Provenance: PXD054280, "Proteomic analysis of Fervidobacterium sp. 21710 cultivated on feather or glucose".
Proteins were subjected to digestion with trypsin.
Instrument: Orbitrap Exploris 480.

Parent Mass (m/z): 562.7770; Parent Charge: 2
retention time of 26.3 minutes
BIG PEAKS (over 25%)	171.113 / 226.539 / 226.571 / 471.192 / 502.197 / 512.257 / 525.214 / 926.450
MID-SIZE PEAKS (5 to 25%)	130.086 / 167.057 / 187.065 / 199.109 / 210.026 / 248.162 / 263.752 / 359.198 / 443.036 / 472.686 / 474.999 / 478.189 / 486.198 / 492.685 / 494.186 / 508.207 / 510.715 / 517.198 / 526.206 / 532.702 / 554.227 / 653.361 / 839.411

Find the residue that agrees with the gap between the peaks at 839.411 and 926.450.
The distance between the peaks is 87.039, which fits the residue mass of serine (S), 87.032.

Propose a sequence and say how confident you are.
1. TPSGEYLETK (confidence 0.99)

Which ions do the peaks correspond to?
130.086 y1-17
171.113 a2
199.109 b2
248.162 y2
359.198 y3-18
512.257 y9^2
839.411 y7
926.450 y8

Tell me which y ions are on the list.
y2, y7, y8 and y9.

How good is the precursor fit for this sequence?
The error is -0.2 ppm relative to the theoretical m/z of 562.7771.

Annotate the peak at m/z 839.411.
For m/z 839.411, the assignment is y7: the last 7 residues (GEYLETK), charge 1+.

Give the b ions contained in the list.
b2.